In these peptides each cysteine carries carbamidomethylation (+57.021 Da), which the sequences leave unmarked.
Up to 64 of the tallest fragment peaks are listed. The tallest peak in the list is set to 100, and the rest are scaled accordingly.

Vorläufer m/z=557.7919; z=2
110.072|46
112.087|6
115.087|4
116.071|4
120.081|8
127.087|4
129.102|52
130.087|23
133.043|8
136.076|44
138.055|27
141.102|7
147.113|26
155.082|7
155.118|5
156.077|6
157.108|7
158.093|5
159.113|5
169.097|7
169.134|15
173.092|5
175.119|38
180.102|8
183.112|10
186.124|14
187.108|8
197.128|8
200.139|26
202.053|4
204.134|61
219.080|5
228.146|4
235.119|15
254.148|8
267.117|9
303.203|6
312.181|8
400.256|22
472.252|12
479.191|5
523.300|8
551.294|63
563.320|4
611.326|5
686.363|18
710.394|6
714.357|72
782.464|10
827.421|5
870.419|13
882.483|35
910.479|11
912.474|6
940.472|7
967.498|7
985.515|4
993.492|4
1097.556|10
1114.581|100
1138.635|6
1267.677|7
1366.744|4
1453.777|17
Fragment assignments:
112.087	imm. R-NH3
133.043	imm. C(cam)
157.108	y1-H2O
158.093	y1-NH3
175.119	y1
200.139	a2
472.252	y4
611.326	y5-NH3
710.394	y6-NH3
870.419	y7-NH3
912.474	a8
940.472	b8
1114.581	precursor
Peptide candidates:
1) NLCVRPAER, probability 90%
Molecular formula: C45H79N17O14S
Calculated mass: 1113.5713 Da
Error: -1.9 ppm
Explained intensity: 24%
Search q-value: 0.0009
Neutral mass: 1113.569 Da

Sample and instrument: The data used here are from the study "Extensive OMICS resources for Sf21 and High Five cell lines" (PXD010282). The study's record names Spodoptera frugiperda and Trichoplusia ni. Sample details: strain: Sf21; material: cells; extract: tryptic peptides, high pH reversed-phase prefractionated; method: MaxQuant Andromeda peak list, HCD FTMS. Enzyme used for proteolysis: trypsin. Processing: isotope clusters collapsed and converted to charge 1; other peaks left as measured.